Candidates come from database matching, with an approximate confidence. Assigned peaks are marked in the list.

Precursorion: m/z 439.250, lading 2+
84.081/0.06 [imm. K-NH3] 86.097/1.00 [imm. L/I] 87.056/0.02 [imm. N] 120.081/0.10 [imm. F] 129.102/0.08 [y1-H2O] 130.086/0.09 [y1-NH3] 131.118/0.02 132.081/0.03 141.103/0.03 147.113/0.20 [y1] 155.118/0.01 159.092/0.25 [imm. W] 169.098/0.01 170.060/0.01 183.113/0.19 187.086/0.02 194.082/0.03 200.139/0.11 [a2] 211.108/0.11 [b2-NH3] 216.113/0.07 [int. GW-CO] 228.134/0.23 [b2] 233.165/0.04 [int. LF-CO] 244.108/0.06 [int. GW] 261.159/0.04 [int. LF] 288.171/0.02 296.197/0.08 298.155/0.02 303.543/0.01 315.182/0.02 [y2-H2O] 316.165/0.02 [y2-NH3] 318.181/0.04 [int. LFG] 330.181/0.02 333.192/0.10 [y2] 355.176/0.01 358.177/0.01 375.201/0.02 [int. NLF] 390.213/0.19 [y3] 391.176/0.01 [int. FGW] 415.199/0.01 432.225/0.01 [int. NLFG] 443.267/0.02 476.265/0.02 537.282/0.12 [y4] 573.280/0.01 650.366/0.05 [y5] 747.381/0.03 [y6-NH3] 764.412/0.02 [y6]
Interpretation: LNLFGWK
Confidence in the match: confident
Mods: none | Elemental formula: C44H64N10O9 | Monoisotopic mass: 876.4858 Da | Intensity explained: 84% | Bond coverage: 6 of 6 | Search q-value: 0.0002 | Order not fixed by the main ion series: none

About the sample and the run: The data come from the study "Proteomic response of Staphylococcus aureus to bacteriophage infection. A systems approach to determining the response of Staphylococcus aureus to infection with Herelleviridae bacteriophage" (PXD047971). This one is from Staphylococcus aureus. Cells were lysed with lysostaphin and deoxycholate, reduced with TCEP, alkylated with chloroacetamide, precipitated with chloroform-methanol, digested with trypsin and desalted on C18. Analysis was by nanoLC reversed-phase C18 on a Q Exactive HF-X with nano-ESI. Sample details: strain: SA191REV (sequence type 239); material: cells; medium: LB. The digesting enzyme was trypsin.